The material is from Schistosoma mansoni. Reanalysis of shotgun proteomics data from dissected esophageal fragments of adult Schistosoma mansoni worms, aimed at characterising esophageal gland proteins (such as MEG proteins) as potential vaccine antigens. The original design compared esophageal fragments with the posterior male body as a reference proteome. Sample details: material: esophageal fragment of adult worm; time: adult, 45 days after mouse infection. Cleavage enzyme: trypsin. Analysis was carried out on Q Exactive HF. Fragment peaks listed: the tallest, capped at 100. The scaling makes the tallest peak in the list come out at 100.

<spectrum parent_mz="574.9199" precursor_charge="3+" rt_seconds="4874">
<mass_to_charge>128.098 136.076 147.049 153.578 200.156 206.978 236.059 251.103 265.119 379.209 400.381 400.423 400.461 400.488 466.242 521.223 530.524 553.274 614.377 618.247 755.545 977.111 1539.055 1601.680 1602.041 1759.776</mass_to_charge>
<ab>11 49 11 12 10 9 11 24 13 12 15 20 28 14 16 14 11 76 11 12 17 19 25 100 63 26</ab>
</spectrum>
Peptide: DYDELYEEISSGFR - about even
Fragment assignments:
- 136.076: Imm-Y
- 251.103: a2
- 379.209: y3
- 466.242: y4
- 521.223: internal-YDEL
- 553.274: y5
- 618.247: b5-H2O